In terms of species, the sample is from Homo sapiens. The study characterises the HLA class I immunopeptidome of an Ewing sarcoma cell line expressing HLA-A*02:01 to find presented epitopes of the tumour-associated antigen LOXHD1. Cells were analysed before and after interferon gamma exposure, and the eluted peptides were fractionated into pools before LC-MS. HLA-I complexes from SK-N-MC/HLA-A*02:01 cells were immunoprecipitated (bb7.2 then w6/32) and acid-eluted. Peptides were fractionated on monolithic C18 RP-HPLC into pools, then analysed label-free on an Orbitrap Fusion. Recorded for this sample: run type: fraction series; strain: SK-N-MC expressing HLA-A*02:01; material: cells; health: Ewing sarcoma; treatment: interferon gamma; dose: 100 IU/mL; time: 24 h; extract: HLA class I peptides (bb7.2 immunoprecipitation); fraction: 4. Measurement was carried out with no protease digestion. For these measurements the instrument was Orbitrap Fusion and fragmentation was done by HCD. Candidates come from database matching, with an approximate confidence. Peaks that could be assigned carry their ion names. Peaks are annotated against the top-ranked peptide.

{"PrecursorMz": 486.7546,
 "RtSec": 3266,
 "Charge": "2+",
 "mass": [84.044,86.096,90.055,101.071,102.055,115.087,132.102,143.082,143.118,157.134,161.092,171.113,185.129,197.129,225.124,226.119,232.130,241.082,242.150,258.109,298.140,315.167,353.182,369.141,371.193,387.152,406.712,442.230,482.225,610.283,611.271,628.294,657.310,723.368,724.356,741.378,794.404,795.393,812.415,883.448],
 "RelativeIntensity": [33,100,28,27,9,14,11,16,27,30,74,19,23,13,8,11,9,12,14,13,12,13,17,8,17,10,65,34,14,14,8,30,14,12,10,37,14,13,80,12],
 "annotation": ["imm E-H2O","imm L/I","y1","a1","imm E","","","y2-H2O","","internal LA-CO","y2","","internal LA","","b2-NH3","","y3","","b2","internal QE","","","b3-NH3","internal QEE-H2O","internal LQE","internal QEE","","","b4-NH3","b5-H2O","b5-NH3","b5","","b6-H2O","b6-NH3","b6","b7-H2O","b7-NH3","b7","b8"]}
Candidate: QLQEELAAA (confidence 0.99)
Modifications: none; Formula: C41H69N11O16; Protein match: Myosin-9 (MYH9, P35579); Species: Homo sapiens